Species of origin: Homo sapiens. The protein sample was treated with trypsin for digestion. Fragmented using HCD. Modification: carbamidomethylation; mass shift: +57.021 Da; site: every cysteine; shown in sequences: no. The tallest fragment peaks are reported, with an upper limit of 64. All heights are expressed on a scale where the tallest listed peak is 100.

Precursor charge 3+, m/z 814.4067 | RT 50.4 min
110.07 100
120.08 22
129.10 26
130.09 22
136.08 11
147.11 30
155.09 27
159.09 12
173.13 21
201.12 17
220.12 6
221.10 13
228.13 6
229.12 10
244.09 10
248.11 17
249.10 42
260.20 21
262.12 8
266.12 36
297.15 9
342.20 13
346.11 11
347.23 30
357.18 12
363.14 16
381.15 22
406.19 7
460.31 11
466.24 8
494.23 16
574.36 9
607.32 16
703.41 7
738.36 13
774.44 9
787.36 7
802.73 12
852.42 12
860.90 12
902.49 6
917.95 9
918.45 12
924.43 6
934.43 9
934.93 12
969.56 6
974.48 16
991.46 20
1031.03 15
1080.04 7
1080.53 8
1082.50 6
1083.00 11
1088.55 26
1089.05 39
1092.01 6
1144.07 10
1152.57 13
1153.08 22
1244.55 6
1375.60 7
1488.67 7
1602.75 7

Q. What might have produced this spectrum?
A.
- HQDILMWNYRDTFFNLSLK (99%)

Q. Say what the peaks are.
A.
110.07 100 imm. H
120.08 22 imm. F
129.10 26 y1-H2O
130.09 22 y1-NH3
136.08 11 imm. Y
147.11 30 y1
155.09 27 ?
159.09 12 imm. W
173.13 21 internal LS-CO
201.12 17 internal LS
220.12 6 ?
221.10 13 ?
228.13 6 internal NL
229.12 10 internal DI
244.09 10 internal QD
248.11 17 b2-H2O
249.10 42 b2-NH3
260.20 21 y2
262.12 8 internal FN
266.12 36 b2
297.15 9 ?
342.20 13 internal DIL
346.11 11 ?
347.23 30 y3
357.18 12 internal QDI
363.14 16 b3-H2O
381.15 22 b3
406.19 7 ?
460.31 11 y4
466.24 8 a4
494.23 16 b4
574.36 9 y5
607.32 16 b5
703.41 7 y6-H2O
738.36 13 b6
774.44 9 ?
787.36 7 b12 2+
802.73 12 ?
852.42 12 ?
860.90 12 b13 2+
902.49 6 ?
917.95 9 y14 2+
918.45 12 y14 2+ iso1
924.43 6 b7
934.43 9 b14 2+
934.93 12 b14 2+ iso1
969.56 6 ?
974.48 16 y15 2+
991.46 20 b15 2+
1031.03 15 y16 2+
1080.04 7 y17-NH3 2+
1080.53 8 ?
1082.50 6 b17-H2O 2+
1083.00 11 b17-NH3 2+
1088.55 26 y17 2+
1089.05 39 y17 2+ iso1
1092.01 6 ?
1144.07 10 y18-NH3 2+
1152.57 13 y18 2+
1153.08 22 y18 2+ iso1
1244.55 6 ?
1375.60 7 ?
1488.67 7 ?
1602.75 7 ?